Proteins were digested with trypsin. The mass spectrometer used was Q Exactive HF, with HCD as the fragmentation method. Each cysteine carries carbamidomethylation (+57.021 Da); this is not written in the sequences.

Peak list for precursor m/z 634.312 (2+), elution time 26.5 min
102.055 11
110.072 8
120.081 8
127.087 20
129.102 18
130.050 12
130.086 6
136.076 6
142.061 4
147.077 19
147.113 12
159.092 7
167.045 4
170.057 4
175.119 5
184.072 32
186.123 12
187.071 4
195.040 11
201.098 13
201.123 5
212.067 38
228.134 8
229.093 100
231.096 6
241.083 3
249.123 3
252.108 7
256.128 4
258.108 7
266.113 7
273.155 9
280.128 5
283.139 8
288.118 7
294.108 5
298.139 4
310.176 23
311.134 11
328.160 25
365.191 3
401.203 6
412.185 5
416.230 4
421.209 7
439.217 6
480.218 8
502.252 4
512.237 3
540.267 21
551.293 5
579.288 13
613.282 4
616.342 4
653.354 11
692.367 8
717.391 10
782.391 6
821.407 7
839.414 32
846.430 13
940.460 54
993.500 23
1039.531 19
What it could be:
- NNVTGEITEYK | firm
Formula: C54H86N14O21; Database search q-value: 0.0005; Neutral mass: 1266.609 Da; Residues whose order the peaks leave open: none
Peak assignments:
* 229.093 = b2+
* 940.460 = y8+
* 212.067 = b2-NH3+
* 839.414 = y7+
* 328.160 = b3+
* 310.176 = y2+
* 540.267 = y4+
* 1039.531 = y9+
* 129.102 = y1-H2O+
* 201.098 = a2+
* 147.113 = y1+
* 653.354 = y5+
* 311.134 = b3-NH3+
* 102.055 = imm(E)
* 821.407 = y7-H2O+
* 421.209 = y3-H2O+
* 288.118 = int TGE
* 439.217 = y3+
* 136.076 = imm(Y)
* 130.086 = y1-NH3+
* 231.096 = int TE
* 401.203 = int TGEI
* 782.391 = y6+
* 201.123 = int VT
* 412.185 = b4-NH3+
* 187.071 = int GE